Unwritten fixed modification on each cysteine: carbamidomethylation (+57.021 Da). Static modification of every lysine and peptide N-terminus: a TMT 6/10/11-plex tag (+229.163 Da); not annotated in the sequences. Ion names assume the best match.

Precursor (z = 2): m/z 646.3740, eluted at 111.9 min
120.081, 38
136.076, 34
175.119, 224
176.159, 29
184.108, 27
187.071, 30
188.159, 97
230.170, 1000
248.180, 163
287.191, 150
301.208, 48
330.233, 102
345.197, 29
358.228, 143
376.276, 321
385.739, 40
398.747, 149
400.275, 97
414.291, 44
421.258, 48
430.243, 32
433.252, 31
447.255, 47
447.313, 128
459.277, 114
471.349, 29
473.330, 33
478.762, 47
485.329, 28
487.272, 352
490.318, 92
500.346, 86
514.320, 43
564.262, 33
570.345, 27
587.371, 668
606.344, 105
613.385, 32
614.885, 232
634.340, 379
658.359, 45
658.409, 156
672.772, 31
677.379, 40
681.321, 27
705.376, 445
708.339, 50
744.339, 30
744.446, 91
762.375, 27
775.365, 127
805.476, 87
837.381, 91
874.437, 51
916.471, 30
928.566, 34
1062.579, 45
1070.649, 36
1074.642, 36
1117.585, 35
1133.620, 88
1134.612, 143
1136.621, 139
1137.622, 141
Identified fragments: y1 (376.276); y2 (490.318); y3 (587.371); y4 (658.409); y5 (805.476); b1 (287.191); b2 (358.228); b3 (487.272); b4 (634.340); b5 (705.376); b7 (916.471); y3-NH3 (570.345); a2 (330.233); a3 (459.277); a4 (606.344); a5 (677.379); imm(F) (120.081); whole tag (230.170)
Peptide: GAEFAPNK
Estimated probability: 0.99
Error: -0.3 ppm | Bonds covered: 7 of 7 | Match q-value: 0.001 | Measured neutral mass: 1290.733 Da | Cleavage: one end was not made by the enzyme | Stretches of unproven order: none

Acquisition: The sample derives from Homo sapiens. Conditions of this sample: material: lung tissue; clinical group: never-smoker lung adenocarcinoma without EGFR or ALK alteration; extract: tryptic peptides, high-pH reversed-phase fraction, global proteome; fraction: 18. Digestion: trypsin. The mass spectrometer used was Q Exactive, with HCD as the fragmentation method.